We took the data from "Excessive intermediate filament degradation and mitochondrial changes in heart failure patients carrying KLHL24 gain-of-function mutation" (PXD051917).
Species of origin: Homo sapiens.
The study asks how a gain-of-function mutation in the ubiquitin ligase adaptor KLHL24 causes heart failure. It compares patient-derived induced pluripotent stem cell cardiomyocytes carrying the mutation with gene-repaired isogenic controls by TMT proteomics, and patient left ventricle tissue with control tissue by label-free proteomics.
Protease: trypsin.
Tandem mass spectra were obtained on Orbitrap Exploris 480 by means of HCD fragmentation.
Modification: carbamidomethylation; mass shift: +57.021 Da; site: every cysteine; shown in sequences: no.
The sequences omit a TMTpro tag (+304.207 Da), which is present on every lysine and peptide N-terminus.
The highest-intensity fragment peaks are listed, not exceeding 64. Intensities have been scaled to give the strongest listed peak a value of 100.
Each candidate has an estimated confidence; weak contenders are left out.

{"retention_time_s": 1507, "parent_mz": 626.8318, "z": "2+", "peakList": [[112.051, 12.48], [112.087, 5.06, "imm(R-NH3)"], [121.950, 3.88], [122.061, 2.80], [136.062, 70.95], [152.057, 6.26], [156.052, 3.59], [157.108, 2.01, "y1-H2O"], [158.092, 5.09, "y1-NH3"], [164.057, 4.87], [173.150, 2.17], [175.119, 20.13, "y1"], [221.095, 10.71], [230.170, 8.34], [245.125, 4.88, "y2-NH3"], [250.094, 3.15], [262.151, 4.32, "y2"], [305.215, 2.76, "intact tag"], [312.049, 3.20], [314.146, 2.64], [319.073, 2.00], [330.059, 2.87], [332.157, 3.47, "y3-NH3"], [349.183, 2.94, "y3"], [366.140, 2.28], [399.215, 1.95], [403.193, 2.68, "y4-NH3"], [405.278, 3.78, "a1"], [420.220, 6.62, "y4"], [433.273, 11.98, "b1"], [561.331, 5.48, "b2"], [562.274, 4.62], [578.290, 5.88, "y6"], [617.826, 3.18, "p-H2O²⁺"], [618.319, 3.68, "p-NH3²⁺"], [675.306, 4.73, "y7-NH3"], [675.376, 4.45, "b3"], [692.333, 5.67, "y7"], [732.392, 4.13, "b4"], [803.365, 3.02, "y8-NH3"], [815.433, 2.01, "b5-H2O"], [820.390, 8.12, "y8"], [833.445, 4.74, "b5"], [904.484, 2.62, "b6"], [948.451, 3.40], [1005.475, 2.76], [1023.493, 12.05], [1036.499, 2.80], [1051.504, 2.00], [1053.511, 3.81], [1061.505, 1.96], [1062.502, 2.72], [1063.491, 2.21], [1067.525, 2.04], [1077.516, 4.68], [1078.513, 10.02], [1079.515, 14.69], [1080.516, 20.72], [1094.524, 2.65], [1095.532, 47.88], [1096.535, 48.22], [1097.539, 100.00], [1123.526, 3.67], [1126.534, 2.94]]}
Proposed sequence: QQNGTASSR
P(correct): 0.99
Calculated mass: 1251.6492 Da
Share of listed intensity explained: 23%
Bond coverage: 8 of 8
Source protein: G-patch domain and KOW motifs-containing protein (GPKOW, Q92917)
Position in protein: 306-314
Precursor neutral mass: 1251.649 Da